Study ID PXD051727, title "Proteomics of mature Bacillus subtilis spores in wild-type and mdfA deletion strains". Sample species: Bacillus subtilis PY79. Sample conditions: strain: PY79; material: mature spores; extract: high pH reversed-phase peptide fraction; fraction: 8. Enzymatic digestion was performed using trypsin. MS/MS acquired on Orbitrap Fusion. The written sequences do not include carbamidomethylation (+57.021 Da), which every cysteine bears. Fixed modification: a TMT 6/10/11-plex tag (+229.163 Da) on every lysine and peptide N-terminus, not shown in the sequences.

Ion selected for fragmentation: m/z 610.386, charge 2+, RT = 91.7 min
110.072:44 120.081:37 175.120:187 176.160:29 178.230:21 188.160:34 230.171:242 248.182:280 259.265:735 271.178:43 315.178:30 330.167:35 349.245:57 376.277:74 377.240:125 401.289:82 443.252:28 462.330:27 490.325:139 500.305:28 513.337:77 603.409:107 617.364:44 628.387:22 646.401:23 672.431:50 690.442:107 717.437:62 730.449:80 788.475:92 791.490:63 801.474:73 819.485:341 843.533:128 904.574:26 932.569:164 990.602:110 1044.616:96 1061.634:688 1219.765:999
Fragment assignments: 175.120 y1 +R, 401.289 y3 +LI, 617.364 y5 +SE, 730.449 y6 +I, 843.533 y7 +I, 377.240 b1 +F, 490.325 b2 +I, 603.409 b3 +I, 690.442 b4 +S, 819.485 b5 +E, 932.569 b6 +L, 271.178 y2-NH3, 672.431 b4-H2O, 801.474 b5-H2O, 349.245 a1, 462.330 a2, 791.490 a5, 904.574 a6, 1219.765 parent, 330.167 ISE internal, 443.252 IISE internal, 120.081 imm(F), 230.171 cleaved tag
First choice: FIISELIR
Posterior probability: 99%
Runners-up: none
Monoisotopic mass: 1218.7539 Da
Explained intensity: 57%
Bonds covered: 7 of 7
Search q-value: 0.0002
Species: Bacillus subtilis
Measured neutral mass: 1218.757 Da